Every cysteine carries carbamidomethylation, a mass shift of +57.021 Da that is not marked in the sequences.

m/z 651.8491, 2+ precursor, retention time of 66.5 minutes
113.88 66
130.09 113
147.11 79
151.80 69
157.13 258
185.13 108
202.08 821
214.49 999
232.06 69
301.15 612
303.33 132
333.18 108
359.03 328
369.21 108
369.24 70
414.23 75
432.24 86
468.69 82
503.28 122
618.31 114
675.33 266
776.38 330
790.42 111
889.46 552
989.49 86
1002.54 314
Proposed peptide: SNVILTGN(deam)AVGEK
Reliability: secure
Modified residues: deamidation on N8 | Calculated mass: 1301.6827 Da | Precursor mass error: +0.7 ppm | Backbone bonds with an ion: 10 of 12 | Stretches of unproven order: S1-N2, G11-E12
Peak assignments:
| m/z | ion |
|---|---|
| 147.11 | y1 |
| 333.18 | y3 |
| 432.24 | y4 |
| 503.28 | y5 |
| 618.31 | y6 |
| 675.33 | y7 |
| 776.38 | y8 |
| 889.46 | y9 |
| 1002.54 | y10 |
| 202.08 | b2 |
| 301.15 | b3 |
| 414.23 | b4 |
| 130.09 | y1-NH3 |

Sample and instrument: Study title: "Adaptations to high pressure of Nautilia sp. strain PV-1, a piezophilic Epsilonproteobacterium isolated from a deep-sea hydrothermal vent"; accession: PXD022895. This one is from Nautilia sp. PV-1. Sample conditions: strain: PV-1; material: cells; genome: NZ_CP026530. Enzymatic digestion was performed using trypsin. The data come from Q Exactive HF.